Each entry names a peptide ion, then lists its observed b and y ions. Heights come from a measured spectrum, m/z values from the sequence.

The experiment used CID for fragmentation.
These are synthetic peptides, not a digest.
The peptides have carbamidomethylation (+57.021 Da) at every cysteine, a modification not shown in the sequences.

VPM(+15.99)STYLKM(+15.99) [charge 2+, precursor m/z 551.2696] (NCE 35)
{166.053, 0.032} y1
{197.128, 0.011} b2
{285.651, 0.001} y4^2+
{294.148, 0.056} y2
{336.175, 0.002} y5^2+
{344.164, 0.007} b3
{407.232, 0.031} y3
{431.196, 0.009} b4
{453.209, 0.048} y7^2+
{468.747, 0.015} b8^2+
{501.735, 1.000} y8^2+
{532.244, 0.012} b5
{570.296, 0.038} y4
{671.343, 0.029} y5
{695.307, 0.022} b6
{758.375, 0.084} y6
{808.391, 0.065} b7
{905.411, 0.066} y7
{936.486, 0.093} b8
{1002.463, 0.014} y8

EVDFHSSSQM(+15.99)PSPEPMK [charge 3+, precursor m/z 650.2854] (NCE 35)
{229.118, 0.011} b2
{278.153, 0.004} y2
{301.154, 0.007} y5^2+
{344.145, 0.003} b3
{358.156, 0.001} b6^2+
{375.206, 0.066} y3
{393.197, 0.246} y7^2+
{445.188, 0.016} b8^2+
{466.714, 0.189} y8^2+
{491.214, 0.059} b4
{504.249, 0.005} y4
{509.217, 0.038} b9^2+
{530.744, 0.050} y9^2+
{574.260, 1.000} y10^2+
{582.735, 0.332} b10^2+
{601.301, 0.273} y5
{617.776, 0.042} y11^2+
{631.261, 0.016} b11^2+
{661.292, 0.014} y12^2+
{674.777, 0.034} b12^2+
{688.333, 0.034} y6
{715.305, 0.005} b6
{723.304, 0.003} b13^2+
{729.821, 0.011} y13^2+
{785.386, 0.962} y7
{787.825, 0.121} b14^2+
{802.337, 0.014} b7
{803.355, 0.024} y14^2+
{836.351, 0.005} b15^2+
{860.869, 0.208} y15^2+
{889.369, 0.013} b8
{901.872, 0.014} b16^2+
{910.403, 0.002} y16^2+
{932.422, 0.074} y8
{1017.427, 0.036} b9
{1060.480, 0.001} y9
{1147.512, 0.062} y10
{1164.463, 0.039} b10
{1261.515, 0.001} b11
{1321.576, 0.001} y12
{1348.547, 0.001} b12

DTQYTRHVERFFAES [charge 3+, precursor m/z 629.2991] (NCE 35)
{217.082, 0.052} b2
{235.092, 0.006} y2
{306.130, 0.004} y3
{345.140, 0.012} b3
{383.180, 0.008} b6^2+
{443.209, 0.019} y7^2+
{451.709, 0.086} b7^2+
{453.198, 0.011} y4
{501.244, 0.070} b8^2+
{508.204, 0.032} b4
{561.272, 0.020} y9^2+
{565.765, 0.029} b9^2+
{600.266, 0.113} y5
{609.251, 0.038} b5
{639.323, 0.025} y10^2+
{643.815, 0.025} b10^2+
{689.847, 0.192} y11^2+
{717.350, 0.030} b11^2+
{756.367, 0.024} y6
{765.353, 0.041} b6
{771.378, 0.523} y12^2+
{790.884, 0.165} b12^2+
{826.402, 0.528} b13^2+
{835.408, 0.399} y13^2+
{885.410, 0.113} y7
{890.924, 1.000} b14^2+
{902.411, 0.052} b7
{984.479, 0.048} y8
{1001.480, 0.003} b8
{1121.537, 0.014} y9
{1130.522, 0.005} b9

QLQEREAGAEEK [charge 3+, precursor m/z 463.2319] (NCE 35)
{147.113, 0.034} y1
{203.103, 0.062} y3^2+
{238.621, 0.042} y4^2+
{242.150, 0.066} b2
{267.132, 0.096} y5^2+
{276.155, 0.431} y2
{302.650, 0.121} y6^2+
{328.180, 0.010} b5^2+
{367.172, 0.033} y7^2+
{370.208, 0.160} b3
{392.701, 0.045} b6^2+
{405.198, 0.095} y3
{445.222, 0.940} y8^2+
{476.235, 0.091} y4
{492.249, 0.056} b9^2+
{499.251, 0.036} b4
{509.744, 0.594} y9^2+
{533.257, 1.000} y5
{556.770, 0.334} b10^2+
{573.773, 0.755} y10^2+
{604.294, 0.349} y6
{621.291, 0.162} b11^2+
{630.315, 0.188} y11^2+
{655.352, 0.034} b5
{733.336, 0.039} y7
{784.395, 0.007} b6
{855.432, 0.013} b7
{983.490, 0.005} b9
{1018.480, 0.002} y9
{1112.533, 0.005} b10

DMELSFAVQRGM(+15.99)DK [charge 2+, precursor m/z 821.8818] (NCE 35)
{247.075, 0.054} b2
{262.140, 0.049} y2
{376.117, 0.199} b3
{409.175, 0.062} y3
{425.216, 0.027} y7^2+
{466.197, 0.085} y4
{489.201, 0.098} b4
{534.269, 0.076} y9^2+
{576.233, 0.122} b5
{577.785, 0.118} y10^2+
{589.287, 0.037} b10^2+
{622.298, 0.163} y5
{634.327, 0.441} y11^2+
{691.316, 0.056} b12^2+
{698.848, 0.186} y12^2+
{723.302, 0.124} b6
{748.829, 0.105} b13^2+
{750.356, 0.288} y6
{764.368, 1.000} y13^2+
{794.339, 0.215} b7
{849.425, 0.262} y7
{893.407, 0.098} b8
{920.462, 0.513} y8
{1021.466, 0.037} b9
{1067.530, 0.347} y9
{1154.562, 0.384} y10
{1177.567, 0.203} b10
{1234.589, 0.107} b11
{1267.646, 0.092} y11
{1381.624, 0.131} b12
{1396.689, 0.019} y12
{1496.651, 0.265} b13

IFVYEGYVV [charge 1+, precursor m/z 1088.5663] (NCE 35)
{360.228, 0.006} b3
{380.218, 0.001} y3
{437.239, 0.001} y4
{523.292, 0.016} b4
{566.282, 0.037} y5
{652.334, 0.056} b5
{709.356, 0.083} b6
{729.345, 0.062} y6
{828.414, 0.022} y7
{872.419, 0.557} b7
{971.487, 1.000} b8
{975.482, 0.001} y8

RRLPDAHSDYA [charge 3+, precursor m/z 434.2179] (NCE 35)
{157.108, 0.001} b2^2+
{213.650, 0.001} b3^2+
{253.118, 0.083} y2
{262.177, 0.001} b4^2+
{296.622, 0.002} y5^2+
{313.210, 0.001} b2
{332.140, 0.001} y6^2+
{355.209, 0.005} b6^2+
{368.145, 0.003} y3
{389.654, 0.113} y7^2+
{423.738, 0.090} b7^2+
{438.180, 0.001} y8^2+
{455.177, 0.004} y4
{467.254, 0.036} b8^2+
{524.768, 1.000} b9^2+
{592.236, 0.003} y5
{606.299, 0.197} b10^2+
{638.373, 0.013} b5
{663.273, 0.006} y6
{709.410, 0.001} b6
{778.300, 0.001} y7
{875.353, 0.001} y8
{933.501, 0.001} b8
{988.437, 0.001} y9
{1048.528, 0.001} b9